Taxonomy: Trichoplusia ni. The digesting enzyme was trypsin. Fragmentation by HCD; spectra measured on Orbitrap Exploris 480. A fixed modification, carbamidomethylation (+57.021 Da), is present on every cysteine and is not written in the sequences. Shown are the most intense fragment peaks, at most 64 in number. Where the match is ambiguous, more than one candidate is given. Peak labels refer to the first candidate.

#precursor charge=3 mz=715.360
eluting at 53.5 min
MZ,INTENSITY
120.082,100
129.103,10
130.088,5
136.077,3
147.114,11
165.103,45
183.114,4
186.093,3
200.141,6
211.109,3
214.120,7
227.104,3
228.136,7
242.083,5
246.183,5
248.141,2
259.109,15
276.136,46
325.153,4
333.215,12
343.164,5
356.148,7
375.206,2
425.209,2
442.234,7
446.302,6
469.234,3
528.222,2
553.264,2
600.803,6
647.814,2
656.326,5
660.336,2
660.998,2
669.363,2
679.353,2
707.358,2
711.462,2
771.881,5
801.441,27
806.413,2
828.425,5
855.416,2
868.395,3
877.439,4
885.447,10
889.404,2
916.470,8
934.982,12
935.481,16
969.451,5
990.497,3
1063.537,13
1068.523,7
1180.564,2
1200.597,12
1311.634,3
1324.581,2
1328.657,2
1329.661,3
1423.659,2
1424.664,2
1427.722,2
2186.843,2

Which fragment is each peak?
* 120.082 = immonium F
* 129.103 = y1-H2O
* 130.088 = y1-NH3
* 147.114 = y1
* 200.141 = int(QV-CO)
* 214.120 = int(VN)
* 227.104 = int(PE)
* 228.136 = int(QV)
* 246.183 = y2
* 248.141 = a2
* 259.109 = b2-NH3
* 276.136 = b2
* 333.215 = y3
* 343.164 = int(NLD)
* 356.148 = int(PEE)
* 375.206 = b3
* 442.234 = int(VNLD)
* 446.302 = y4
* 469.234 = int(PEEI)
* 528.222 = int(QHFD)
* 600.803 = y10^2
* 771.881 = y13^2
* 801.441 = y7
* 828.425 = y14^2
* 885.447 = y15^2
* 916.470 = y8
* 934.982 = y16^2
* 935.481 = y16^2+i
* 1063.537 = y9
* 1200.597 = y10
* 1311.634 = y11-NH3
* 1328.657 = y11
* 1329.661 = y11+i
* 1427.722 = y12

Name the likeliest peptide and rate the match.
FQVNLDVQHFDPEEISVK
Confidence in the match: confident, 99%

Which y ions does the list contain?
y1, y2, y3, y4, y7, y8, y9, y10, y11, y12, y13, y14, y15 and y16.

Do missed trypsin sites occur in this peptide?
Zero missed sites.

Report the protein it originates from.
Protein lethal(2)essential for life-like (LOC113496127, A0A7E5VS07), residues 72 to 89.

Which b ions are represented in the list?
b2 and b3.